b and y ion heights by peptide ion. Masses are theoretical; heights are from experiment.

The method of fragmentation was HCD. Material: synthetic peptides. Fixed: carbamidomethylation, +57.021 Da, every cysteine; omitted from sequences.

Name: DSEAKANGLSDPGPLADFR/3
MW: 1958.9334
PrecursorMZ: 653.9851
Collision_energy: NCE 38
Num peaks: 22
175.12 12 y1
203.07 13 b2
311.17 5 y5++
322.19 100 y2
332.11 11 b3
359.70 23 y6++
388.21 2 y7++
403.15 8 b4
436.73 12 y8++
437.21 8 y3
508.25 24 y4
602.28 10 b6
621.34 20 y5
716.32 3 b7
718.39 38 y6
773.34 13 b8
775.41 53 y7
872.46 68 y8
886.43 3 b9
973.46 1 b10
1074.52 2 y10
1088.49 5 b11

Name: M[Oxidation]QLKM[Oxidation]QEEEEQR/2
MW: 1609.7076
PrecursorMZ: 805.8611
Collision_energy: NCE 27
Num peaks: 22
175.12 23 y1
276.10 82 b2
303.18 64 y2
389.19 100 b3
432.22 22 y3
517.28 21 b4
561.26 33 y4
611.77 27 y9++
664.32 12 b5
668.31 65 y10++
690.31 33 y5
732.34 17 y11++
792.37 10 b6
819.35 36 y6
921.42 13 b7
947.41 56 y7
1050.46 11 b8
1094.44 98 y8
1179.50 14 b9
1222.54 68 y9
1308.54 19 b10
1335.62 42 y10

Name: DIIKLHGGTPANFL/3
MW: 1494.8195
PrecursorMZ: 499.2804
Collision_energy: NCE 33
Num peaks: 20
132.10 77 y1
229.12 55 b2
279.17 41 y2
342.20 14 b3
389.23 3 b7++
417.75 3 b8++
468.27 100 b9++
470.30 1 b4
516.80 9 b10++
552.31 40 b11++
577.82 3 y11++
583.38 5 b5
609.34 55 b12++
682.87 6 b13++
720.44 9 b6
777.46 3 b7
834.48 4 b8
935.53 23 b9
1103.62 5 b11
1217.66 4 b12

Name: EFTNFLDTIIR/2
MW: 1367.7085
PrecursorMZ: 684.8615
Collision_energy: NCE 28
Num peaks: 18
175.12 15 y1
277.12 20 b2
288.20 17 y2
378.17 5 b3
401.29 10 y3
439.26 1 y7++
492.21 4 b4
496.28 1 y8++
502.33 28 y4
546.81 5 y9++
617.36 84 y5
620.34 2 y10++
639.28 8 b5
730.45 100 y6
752.36 1 b6
877.51 54 y7
991.56 34 y8
1092.60 43 y9